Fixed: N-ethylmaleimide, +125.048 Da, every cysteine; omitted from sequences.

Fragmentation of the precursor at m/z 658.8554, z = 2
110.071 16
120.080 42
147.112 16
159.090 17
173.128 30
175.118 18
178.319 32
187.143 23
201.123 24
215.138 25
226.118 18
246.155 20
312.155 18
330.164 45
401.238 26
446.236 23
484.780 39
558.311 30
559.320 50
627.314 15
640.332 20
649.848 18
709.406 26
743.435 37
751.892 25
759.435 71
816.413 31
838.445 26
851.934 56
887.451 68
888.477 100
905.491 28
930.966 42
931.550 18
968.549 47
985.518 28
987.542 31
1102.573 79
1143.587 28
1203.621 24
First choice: LTDVETVLAEAR, probability 99%
Formula: C56H97N15O21
Calculated mass: 1315.6983 Da
Precursor mass error: -1.6 ppm
Matched intensity: 45%
Bonds covered: 9 of 11
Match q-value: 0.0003
Assignments: int TV-CO (173.13), y1 (175.12), a2 (187.14), int TV (201.12), b2 (215.14), y2 (246.16), b3-H2O (312.16), b3 (330.16), y4 (446.24), y5 (559.32), precursor-H2O(2+) (649.85), y7 (759.44), y8 (888.48), y9 (987.54), y10 (1102.57), y11 (1203.62)

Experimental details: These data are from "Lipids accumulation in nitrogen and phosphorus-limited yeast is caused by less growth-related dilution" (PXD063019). Organisms in this study: Yarrowia lipolytica and Rhodotorula toruloides. Sample details: strain: IFO0880; material: cells; method: label-free data-dependent acquisition, Orbitrap Fusion Lumos. Proteolysis: trypsin. Method used for fragmentation: HCD.